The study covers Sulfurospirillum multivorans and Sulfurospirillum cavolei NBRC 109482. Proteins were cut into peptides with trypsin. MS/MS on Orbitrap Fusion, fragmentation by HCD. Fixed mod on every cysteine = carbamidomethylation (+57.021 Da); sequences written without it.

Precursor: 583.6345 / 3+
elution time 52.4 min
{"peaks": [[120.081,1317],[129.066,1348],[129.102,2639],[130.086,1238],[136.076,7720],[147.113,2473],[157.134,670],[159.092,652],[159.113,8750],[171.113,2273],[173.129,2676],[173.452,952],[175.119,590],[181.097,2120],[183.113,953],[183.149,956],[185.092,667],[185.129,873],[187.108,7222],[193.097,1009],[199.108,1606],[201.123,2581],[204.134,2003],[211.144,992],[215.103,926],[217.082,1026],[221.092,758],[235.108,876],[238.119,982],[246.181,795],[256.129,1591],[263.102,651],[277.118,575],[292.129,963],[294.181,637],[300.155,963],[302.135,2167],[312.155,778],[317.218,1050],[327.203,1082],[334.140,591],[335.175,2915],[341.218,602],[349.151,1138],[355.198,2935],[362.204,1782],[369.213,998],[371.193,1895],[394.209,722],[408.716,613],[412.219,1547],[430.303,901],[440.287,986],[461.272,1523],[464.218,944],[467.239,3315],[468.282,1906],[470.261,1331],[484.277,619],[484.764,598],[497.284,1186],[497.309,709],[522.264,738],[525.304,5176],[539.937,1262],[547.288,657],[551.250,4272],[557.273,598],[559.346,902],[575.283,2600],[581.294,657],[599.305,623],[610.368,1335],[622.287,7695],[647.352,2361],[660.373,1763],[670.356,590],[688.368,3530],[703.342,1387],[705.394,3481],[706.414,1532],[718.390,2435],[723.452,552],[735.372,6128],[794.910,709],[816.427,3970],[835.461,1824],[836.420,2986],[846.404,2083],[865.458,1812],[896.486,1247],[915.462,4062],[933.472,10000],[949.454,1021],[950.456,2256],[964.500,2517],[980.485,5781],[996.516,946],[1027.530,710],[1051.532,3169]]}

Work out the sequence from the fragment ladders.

The 3+ precursor at m/z 583.6345 corresponds to a neutral mass of 1747.882 Da.

The y ladder begins at 19.018 (water plus a proton) and is read from the C-terminus:
y1 147.113: +128.095 = K
y2 204.134: +57.021 = G
y3 335.175: +131.041 = M
y4 464.218: +129.043 = E
y5 551.250: +87.032 = S
y6 622.287: +71.037 = A
y7 735.372: +113.085 = L/I
y8 836.420: +101.048 = T
y9 933.472: +97.052 = P
Intact peptide (MH+) less the final y ion: 815.42 = an unread stretch

The b-ion series, read from the N-terminus, with a start of 1.007 (one proton):
b2 211.144: +210.137 = maybe L/I + P; order not shown
b4 369.213: +158.069 = maybe A + S, or G + T; order not shown
b5 468.282: +99.069 = V
b6 525.304: +57.022 = G
b7 688.368: +163.064 = Y
b8 816.427: +128.059 = Q

That gives (210.137 Da)(158.069 Da)VGYQPTLASEMGK; these steps do not settle the rest. L is written for L/I.

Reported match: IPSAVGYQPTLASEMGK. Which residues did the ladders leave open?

210.137 Da is IP, whose residues add up to 210.137.
158.069 Da is SA, whose residues add up to 158.069.
Whole peptide: calculated 1747.881 Da, measured 1747.882.

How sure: 0.99
Fragment matches: y1-18 (129.102), y1-17 (130.086), immonium Y (136.076), y1 (147.113), internal-LA-28 (157.134), internal-AV (171.113), internal-PT-18 (181.097), a2 (183.149), internal-PS (185.092), internal-LA (185.129), y2-17 (187.108), internal-GY-28 (193.097), internal-PT (199.108), y2 (204.134), b2 (211.144), internal-SE (217.082), internal-GY (221.092), internal-PSA-18 (238.119), internal-PSA (256.129), internal-YQ (292.129), y3 (335.175), a4 (341.218), internal-GYQ (349.151), internal-PSAV (355.198), b4 (369.213), internal-PSAVG (412.219), a5 (440.287), y4 (464.218), y9(2+) (467.239), b5 (468.282), internal-PTLAS (470.261), a6 (497.309), y10-18(2+) (522.264), b6 (525.304), y5 (551.250), internal-PSAVGY (575.283), internal-PTLASE (599.305), y6 (622.287), a7 (660.373), b7-18 (670.356), b7 (688.368), y7 (735.372), b8 (816.427), y8 (836.420), y9-18 (915.462), y9 (933.472), b10-18 (996.516)